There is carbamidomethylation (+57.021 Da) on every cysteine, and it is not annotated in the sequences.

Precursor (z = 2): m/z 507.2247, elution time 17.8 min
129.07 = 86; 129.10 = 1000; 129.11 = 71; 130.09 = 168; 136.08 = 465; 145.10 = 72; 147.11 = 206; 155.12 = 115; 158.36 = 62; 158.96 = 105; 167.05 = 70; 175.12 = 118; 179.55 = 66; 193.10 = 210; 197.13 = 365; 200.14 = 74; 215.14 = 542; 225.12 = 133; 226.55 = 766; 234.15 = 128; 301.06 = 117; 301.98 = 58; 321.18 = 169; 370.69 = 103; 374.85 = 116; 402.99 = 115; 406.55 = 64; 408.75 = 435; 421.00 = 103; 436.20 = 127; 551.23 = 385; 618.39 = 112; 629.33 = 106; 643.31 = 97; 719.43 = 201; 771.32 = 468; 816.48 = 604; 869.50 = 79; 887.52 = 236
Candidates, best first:
1. EIGYDDSSK (confidence 0.99)
Modifications: none
Mass error: -0.1 ppm
Intensity explained: 45%
Observed mass: 1012.435 Da
Matched peaks:
y1+	147.11
y2+	234.15
y3+	321.18
y4+	436.20
y5+	551.23
y7+	771.32
y1-H2O+	129.10
y1-NH3+	130.09
b2-H2O+	225.12
a2+	215.14
Y immonium	136.08

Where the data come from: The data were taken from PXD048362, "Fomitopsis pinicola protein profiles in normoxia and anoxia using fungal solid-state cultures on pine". In terms of species, the sample is from Fomitopsis pinicola. Digestion protease: trypsin. For these measurements the instrument was Orbitrap Exploris 480.